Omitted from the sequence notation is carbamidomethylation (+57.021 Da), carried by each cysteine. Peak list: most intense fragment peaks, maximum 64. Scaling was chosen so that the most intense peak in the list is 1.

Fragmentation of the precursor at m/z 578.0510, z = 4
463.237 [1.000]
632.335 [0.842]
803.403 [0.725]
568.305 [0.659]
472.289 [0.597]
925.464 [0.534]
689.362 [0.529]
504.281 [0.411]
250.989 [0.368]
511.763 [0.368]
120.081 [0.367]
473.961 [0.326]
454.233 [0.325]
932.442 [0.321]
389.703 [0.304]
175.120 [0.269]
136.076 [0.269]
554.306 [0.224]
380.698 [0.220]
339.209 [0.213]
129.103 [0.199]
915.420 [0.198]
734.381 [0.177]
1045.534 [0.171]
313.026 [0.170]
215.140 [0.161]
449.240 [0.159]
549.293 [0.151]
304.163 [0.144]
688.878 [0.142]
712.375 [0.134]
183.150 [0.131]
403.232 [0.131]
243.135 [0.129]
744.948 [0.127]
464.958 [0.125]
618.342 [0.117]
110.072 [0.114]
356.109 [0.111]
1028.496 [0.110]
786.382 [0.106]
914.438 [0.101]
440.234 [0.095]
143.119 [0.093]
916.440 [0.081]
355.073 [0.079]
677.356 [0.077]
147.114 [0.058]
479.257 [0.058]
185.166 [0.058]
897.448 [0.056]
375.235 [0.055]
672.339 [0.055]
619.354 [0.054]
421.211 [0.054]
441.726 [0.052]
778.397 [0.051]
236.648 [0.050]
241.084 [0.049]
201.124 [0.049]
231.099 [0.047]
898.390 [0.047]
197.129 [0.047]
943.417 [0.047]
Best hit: RPASHQTFPLQLENGQTVER at M+1
Confidence: 0.90
Modifications: none
Formula: C99H158N32O32
Bonds covered: 15 of 19
Observed mass: 2308.175 Da (M+1 peak)
Annotation:
- 175.120: y1
- 304.163: y2
- 403.232: y3
- 504.281: y4
- 632.335: y5
- 689.362: y6
- 803.403: y7
- 932.442: y8
- 1045.534: y9
- 549.293: b5
- 677.356: b6
- 778.397: b7
- 389.703: b7^2
- 925.464: b8
- 463.237: b8^2
- 511.763: b9^2
- 568.305: b10^2
- 688.878: b12^2
- 672.339: y6-NH3
- 786.382: y7-NH3
- 914.438: y8-H2O
- 915.420: y8-NH3
- 1028.496: y9-NH3
- 380.698: b7-H2O^2
- 454.233: b8-H2O^2
- 201.124: internal-TV
- 215.140: internal-LE-CO
- 243.135: internal-LE
- 110.072: imm. H
- 120.081: imm. F

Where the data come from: Material from Homo sapiens was analysed. Peptides were generated by digestion with trypsin. Note that fragmentation was by HCD.